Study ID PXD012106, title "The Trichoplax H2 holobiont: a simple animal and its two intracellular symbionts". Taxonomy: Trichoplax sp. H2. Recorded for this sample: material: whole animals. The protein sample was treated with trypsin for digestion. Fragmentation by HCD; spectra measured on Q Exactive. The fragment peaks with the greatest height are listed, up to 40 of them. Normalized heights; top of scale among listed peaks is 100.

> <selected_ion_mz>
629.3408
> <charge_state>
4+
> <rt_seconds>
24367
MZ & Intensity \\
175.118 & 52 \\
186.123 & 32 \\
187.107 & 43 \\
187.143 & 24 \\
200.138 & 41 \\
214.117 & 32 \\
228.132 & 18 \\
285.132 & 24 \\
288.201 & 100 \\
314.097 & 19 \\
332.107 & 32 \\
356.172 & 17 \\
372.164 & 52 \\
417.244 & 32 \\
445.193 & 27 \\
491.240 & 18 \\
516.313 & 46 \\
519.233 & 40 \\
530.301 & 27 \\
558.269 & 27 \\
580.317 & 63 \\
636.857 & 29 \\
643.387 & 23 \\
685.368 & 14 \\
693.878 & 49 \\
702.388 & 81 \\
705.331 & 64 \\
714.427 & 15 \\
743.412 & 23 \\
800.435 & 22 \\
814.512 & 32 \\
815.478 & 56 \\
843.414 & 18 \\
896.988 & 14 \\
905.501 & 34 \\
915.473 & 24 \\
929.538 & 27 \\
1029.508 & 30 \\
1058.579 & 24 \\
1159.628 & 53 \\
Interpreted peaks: 175.118 = y1, 288.201 = y2, 417.244 = y3, 516.313 = y4, 814.512 = y7, 929.538 = y8, 1058.579 = y9, 1159.628 = y10, 580.317 = y10++, 636.857 = y11++, 693.878 = y12++, 743.412 = y13++, 800.435 = y14++, 905.501 = y16++, 187.107 = b2, 558.269 = b5, 705.331 = b6, 915.473 = b8, 1029.508 = b9, 685.368 = y12-NH3++, 896.988 = y16-NH3++, 186.123 = GK internal, 200.138 = IN-CO internal, 214.117 = NV internal, 228.132 = IN internal, 285.132 = HF internal, 356.172 = AHF internal, 372.164 = YAH internal, 519.233 = YAHF internal
Candidate: SVYAHFPINVNITEDGKLVEIR, very strong, 99%
Modified residues: none
Calculated monoisotopic mass: 2513.3278 Da
Intensity explained: 76%
Backbone bonds with an ion: 15 of 21
Source protein: Large ribosomal subunit protein uL6 (TRIADDRAFT_63412, B3S9U4)
Order taken from the database: S1-V2, Y3-H5, P7-I8, G16-L18